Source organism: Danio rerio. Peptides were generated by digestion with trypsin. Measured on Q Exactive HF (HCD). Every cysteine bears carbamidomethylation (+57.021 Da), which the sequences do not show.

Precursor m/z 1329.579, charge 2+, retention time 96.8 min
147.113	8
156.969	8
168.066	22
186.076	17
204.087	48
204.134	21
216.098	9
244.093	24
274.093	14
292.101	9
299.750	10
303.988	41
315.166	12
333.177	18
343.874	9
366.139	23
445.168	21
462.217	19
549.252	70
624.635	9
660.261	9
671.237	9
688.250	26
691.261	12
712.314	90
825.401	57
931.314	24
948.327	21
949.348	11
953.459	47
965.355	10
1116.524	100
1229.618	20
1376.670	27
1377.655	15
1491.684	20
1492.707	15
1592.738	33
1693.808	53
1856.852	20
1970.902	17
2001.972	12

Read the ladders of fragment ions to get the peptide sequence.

The precursor ion (m/z 1329.579, charge 2+) has a neutral mass of 2657.143 Da.

y-ion ladder, read starting at the C-terminus, from H2O plus a proton (19.018):
y1 147.113: +128.095 = K
y2 204.134: +57.021 = G
y3 333.177: +129.043 = E
y4 462.217: +129.040 = E
y5 549.252: +87.035 = S
y6 712.314: +163.062 = Y
y7 825.401: +113.087 = L/I
y8 953.459: +128.058 = Q
y9 1116.524: +163.065 = Y
y10 1229.618: +113.094 = L/I
y11 1376.670: +147.052 = F
y12 1491.684: +115.014 = D
y13 1592.738: +101.054 = T
y15 1856.852: +264.114 = maybe T + Y; order not shown
y16 1970.902: +114.050 = N
Gap from the last y ion to MH+: 687.25 = an unresolved gap

b fragments, read from the N-terminus, starting with one proton (1.007):
b2 244.093: +243.086 = maybe D + Q, or E + N, or G + W; order not shown
b4 445.168: +201.075 = maybe N + S; order not shown
b6 688.250: +243.082 = maybe D + Q, or E + N, or G + W; order not shown
b8 965.355: +277.105 = maybe N + Y; order not shown

The complement of y 1856.852 lies 163.05 from b 965.355: Y
The complement of y 1592.738 lies 101.06 from b 965.355: T

Together the steps give <243.086><201.075><243.082>NYTTDFLYQLYSEEGK, with each open stretch written as its mass. Each L may be isoleucine.

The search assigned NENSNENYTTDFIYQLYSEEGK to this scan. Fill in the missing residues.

243.086 Da is NE, whose residues add up to 243.086.
201.075 Da is NS, whose residues add up to 201.075.
243.082 Da is NE, whose residues add up to 243.086.
Whole peptide: calculated 2657.141 Da, measured 2657.143.

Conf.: almost certain
Marked peaks:
147.113  y1
204.134  y2
216.098  a2
244.093  b2
315.166  y3-18
333.177  y3
445.168  b4
462.217  y4
549.252  y5
660.261  a6
671.237  b6-17
688.250  b6
712.314  y6
825.401  y7
948.327  b8-17
953.459  y8
965.355  b8
1116.524  y9
1229.618  y10
1376.670  y11
1491.684  y12
1592.738  y13
1693.808  y14
1856.852  y15
1970.902  y16